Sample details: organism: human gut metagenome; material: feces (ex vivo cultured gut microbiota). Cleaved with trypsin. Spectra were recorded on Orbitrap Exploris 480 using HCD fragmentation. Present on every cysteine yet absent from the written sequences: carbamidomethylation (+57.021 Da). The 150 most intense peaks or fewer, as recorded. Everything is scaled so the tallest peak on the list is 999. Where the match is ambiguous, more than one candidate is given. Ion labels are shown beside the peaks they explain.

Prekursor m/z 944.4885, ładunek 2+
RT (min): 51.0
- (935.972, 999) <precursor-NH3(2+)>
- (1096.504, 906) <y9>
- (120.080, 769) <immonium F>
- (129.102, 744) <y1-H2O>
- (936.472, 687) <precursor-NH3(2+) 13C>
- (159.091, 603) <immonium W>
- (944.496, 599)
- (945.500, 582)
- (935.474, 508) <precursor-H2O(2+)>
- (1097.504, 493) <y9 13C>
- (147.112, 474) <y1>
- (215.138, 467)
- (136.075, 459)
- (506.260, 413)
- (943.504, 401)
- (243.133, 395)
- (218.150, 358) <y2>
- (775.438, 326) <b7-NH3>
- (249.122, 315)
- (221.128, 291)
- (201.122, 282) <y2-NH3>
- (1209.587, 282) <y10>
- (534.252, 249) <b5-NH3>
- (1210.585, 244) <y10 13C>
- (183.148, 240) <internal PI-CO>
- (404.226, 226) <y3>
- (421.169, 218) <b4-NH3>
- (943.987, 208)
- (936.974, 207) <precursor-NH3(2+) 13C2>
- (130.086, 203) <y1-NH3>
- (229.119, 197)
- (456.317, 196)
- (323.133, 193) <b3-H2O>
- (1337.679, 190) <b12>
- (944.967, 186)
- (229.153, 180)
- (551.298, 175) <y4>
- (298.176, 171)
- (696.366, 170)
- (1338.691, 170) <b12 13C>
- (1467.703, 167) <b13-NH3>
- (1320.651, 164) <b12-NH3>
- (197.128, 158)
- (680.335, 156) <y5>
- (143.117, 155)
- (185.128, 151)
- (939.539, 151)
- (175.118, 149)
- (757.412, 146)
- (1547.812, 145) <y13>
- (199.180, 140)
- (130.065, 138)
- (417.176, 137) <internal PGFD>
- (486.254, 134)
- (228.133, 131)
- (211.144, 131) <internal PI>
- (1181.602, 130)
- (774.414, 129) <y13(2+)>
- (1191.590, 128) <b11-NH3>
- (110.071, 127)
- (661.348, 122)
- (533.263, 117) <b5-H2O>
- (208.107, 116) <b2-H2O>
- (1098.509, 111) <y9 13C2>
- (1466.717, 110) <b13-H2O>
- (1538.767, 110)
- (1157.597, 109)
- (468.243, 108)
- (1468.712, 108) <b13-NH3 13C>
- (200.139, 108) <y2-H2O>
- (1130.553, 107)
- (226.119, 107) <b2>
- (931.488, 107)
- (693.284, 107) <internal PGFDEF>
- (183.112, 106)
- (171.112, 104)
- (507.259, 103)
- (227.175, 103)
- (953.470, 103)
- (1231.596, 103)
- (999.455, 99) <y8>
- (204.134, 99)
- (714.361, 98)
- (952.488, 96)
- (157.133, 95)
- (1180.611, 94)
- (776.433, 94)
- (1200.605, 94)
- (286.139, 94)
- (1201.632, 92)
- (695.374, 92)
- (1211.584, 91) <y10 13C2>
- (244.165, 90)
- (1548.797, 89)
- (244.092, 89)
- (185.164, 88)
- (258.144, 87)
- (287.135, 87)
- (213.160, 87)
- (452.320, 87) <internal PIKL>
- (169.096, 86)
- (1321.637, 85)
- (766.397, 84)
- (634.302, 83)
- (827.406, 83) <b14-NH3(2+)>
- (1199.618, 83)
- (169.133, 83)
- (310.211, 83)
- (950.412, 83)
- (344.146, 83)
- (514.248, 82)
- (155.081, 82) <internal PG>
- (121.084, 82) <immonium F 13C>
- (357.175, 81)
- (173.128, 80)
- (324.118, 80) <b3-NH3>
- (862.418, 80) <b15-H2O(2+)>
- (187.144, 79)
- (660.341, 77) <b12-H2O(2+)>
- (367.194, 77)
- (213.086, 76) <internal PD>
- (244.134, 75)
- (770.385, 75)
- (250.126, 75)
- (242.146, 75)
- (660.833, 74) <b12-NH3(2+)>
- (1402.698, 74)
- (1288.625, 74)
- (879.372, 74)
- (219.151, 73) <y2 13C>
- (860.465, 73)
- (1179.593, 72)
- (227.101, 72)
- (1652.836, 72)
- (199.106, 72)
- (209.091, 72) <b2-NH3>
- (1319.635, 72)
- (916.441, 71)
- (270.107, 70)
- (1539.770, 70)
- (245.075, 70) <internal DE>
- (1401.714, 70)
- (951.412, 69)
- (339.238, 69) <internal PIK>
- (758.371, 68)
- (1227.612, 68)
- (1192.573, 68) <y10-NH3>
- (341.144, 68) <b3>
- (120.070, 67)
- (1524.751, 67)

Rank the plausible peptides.
QPDPIKLPGFDEFWAK (firm)

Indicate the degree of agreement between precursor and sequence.
The error is +3.1 ppm, given a calculated m/z of 944.4856.

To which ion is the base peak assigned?
The peak at m/z 935.972 comes from precursor-NH3(2+), that is, the whole peptide after loss of ammonia.